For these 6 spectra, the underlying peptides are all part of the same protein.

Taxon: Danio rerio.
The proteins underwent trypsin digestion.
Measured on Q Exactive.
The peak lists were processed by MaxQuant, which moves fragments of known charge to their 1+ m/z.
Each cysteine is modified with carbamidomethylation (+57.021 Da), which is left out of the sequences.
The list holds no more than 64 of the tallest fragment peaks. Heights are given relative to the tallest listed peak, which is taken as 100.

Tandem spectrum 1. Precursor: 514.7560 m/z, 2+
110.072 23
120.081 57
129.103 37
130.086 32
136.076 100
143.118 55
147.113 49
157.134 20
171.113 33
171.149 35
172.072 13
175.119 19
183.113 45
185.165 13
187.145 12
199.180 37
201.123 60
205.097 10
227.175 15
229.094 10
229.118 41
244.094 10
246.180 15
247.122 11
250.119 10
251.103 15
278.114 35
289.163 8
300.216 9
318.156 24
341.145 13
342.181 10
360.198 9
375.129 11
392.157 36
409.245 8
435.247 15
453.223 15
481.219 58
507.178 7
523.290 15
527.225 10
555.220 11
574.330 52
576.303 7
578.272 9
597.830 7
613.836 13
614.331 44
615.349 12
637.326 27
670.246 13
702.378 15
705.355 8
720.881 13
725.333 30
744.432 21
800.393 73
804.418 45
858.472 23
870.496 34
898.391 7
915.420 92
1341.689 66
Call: LDYNNYVK
Confidence: 99%
Fragment assignments: y1-H2O = 129.10; y1-NH3 = 130.09; Imm-Y = 136.08; y1 = 147.11; a2 = 201.12; b2 = 229.12; y2 = 246.18; internal YNN = 392.16; y3 = 409.25; y4 = 523.29; internal YNNY = 555.22; y5 = 637.33; y6 = 800.39; y7-NH3 = 898.39; y7 = 915.42

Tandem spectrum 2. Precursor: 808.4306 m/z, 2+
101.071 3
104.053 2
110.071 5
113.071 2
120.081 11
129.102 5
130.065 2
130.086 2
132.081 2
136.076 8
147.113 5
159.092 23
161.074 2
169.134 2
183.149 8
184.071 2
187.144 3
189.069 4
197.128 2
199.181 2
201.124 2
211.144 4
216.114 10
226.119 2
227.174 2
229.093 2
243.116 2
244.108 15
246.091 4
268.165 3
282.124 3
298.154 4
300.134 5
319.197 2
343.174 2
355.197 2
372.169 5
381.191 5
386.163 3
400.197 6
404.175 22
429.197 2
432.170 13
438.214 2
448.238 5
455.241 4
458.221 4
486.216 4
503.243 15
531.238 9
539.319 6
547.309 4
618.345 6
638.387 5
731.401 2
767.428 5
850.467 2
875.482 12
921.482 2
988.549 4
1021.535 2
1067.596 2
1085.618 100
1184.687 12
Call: GMGWVPIGSLAVETAK
Confidence: 99%
Fragment assignments: Imm-M = 104.05; y1-H2O = 129.10; y1-NH3 = 130.09; y1 = 147.11; Imm-W = 159.09; a2 = 161.07; internal VP-CO = 169.13; internal PI-CO = 183.15; b2 = 189.07; internal VP = 197.13; y2-NH3 = 201.12; internal PI = 211.14; internal GW-CO = 216.11; internal GW = 244.11; b3 = 246.09; internal PIG = 268.17; y3 = 319.20; internal GWV = 343.17; internal PIGS = 355.20; a4 = 404.18; b4 = 432.17; y4 = 448.24; a5 = 503.24; b5 = 531.24; internal PIGSLA = 539.32; y5 = 547.31; y6 = 618.35; y9 = 875.48; y11 = 1085.62; y12 = 1184.69

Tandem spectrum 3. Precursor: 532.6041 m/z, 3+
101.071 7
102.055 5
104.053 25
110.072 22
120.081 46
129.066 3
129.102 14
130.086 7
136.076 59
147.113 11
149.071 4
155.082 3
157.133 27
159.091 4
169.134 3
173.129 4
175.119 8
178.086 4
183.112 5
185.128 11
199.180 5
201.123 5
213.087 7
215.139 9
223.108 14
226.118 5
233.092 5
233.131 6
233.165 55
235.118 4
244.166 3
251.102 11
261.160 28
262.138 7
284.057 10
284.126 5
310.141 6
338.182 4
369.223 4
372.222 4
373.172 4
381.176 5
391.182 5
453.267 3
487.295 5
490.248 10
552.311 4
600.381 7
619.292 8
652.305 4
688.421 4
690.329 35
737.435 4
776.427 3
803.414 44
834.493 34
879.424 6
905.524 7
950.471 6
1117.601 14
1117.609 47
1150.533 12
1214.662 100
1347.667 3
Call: YSMPPDAPHLLQAR
Confidence: 99%
Fragment assignments: Imm-Q = 101.07; Imm-M = 104.05; Imm-H = 110.07; Imm-Y = 136.08; y1 = 175.12; internal PD = 213.09; a2 = 223.11; b2-H2O = 233.09; internal PH = 235.12; b2 = 251.10; internal PPD = 310.14; y6++ = 369.22; internal PPDA = 381.18; y8++ = 453.27; y4 = 487.30; y5 = 600.38; y6 = 737.44; y7 = 834.49; y8 = 905.52; y10 = 1117.61; y11 = 1214.66

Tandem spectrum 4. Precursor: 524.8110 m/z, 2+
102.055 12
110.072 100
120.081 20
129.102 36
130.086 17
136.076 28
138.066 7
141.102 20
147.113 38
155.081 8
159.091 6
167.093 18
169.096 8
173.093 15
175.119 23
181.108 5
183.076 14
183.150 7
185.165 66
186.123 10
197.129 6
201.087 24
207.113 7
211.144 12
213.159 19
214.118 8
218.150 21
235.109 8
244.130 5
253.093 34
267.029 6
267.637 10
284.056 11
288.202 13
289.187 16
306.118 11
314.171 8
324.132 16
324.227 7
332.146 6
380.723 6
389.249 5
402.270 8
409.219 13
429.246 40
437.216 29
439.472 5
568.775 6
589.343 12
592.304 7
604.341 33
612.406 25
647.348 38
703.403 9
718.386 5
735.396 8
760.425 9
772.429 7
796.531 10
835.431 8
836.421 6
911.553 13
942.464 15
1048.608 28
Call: HDAIPILAAK
Confidence: 99%
Fragment assignments: Imm-H = 110.07; y1-H2O = 129.10; y1-NH3 = 130.09; y1 = 147.11; y2 = 218.15; b2 = 253.09; b5++ = 267.64; y3 = 289.19; b3-H2O = 306.12; b3 = 324.13; internal IPI = 324.23; b7++ = 380.72; y4 = 402.27; a4 = 409.22; b4 = 437.22; y6 = 612.41; b6 = 647.35; b7 = 760.43; y8 = 796.53; y9 = 911.55

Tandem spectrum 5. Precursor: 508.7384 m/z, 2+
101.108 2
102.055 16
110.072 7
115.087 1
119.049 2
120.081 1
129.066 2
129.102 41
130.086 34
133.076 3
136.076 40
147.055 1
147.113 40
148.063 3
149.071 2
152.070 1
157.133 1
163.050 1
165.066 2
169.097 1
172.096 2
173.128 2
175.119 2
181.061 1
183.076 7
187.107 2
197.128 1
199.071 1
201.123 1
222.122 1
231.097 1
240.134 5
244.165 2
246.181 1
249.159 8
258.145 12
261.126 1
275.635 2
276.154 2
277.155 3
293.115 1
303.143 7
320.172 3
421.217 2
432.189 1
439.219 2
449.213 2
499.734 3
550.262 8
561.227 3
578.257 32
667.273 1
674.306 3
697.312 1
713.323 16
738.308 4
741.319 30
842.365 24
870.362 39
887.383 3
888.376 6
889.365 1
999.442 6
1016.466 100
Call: YREEYEK
Confidence: 99%
Fragment assignments: Imm-K = 101.11; Imm-E = 102.06; y1-H2O = 129.10; y1-NH3 = 130.09; Imm-Y = 136.08; y1 = 147.11; y2-H2O = 258.15; y2 = 276.15; internal EY = 293.12; b2-NH3 = 303.14; b2 = 320.17; a3 = 421.22; b3-NH3 = 432.19; y3 = 439.22; b3 = 449.21; prec-H2O++ = 499.73; a4 = 550.26; b4-NH3 = 561.23; b4 = 578.26; a5 = 713.32; b5 = 741.32; a6 = 842.37; b6 = 870.36; prec = 1016.47

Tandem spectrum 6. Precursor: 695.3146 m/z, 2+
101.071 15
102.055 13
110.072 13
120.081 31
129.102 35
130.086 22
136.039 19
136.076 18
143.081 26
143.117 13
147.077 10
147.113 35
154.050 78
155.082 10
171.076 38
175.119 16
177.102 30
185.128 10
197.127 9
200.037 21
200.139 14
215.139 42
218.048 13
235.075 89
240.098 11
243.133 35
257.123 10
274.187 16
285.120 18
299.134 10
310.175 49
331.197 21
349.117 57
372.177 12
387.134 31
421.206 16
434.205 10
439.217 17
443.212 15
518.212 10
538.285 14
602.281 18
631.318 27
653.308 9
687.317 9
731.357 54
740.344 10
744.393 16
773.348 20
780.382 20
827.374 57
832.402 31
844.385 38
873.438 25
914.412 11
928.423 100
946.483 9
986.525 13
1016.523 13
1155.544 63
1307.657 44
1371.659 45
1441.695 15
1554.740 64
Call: SM[+15.9949]NLTSSDVEYK
Confidence: 99%
Fragment assignments: Imm-E = 102.06; y1-H2O = 129.10; y1-NH3 = 130.09; Imm-Y = 136.08; y1 = 147.11; b2-CH4SO = 171.08; b2 = 235.08; b3-CH4SO = 285.12; y2 = 310.18; b3 = 349.12; y3-H2O = 421.21; y3 = 439.22; y4 = 538.29; y5 = 653.31; y6 = 740.34; y7 = 827.37; y8 = 928.42; y10 = 1155.54

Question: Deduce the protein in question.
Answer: Nebulin isoform X1 (neb, A0AC58GGB3).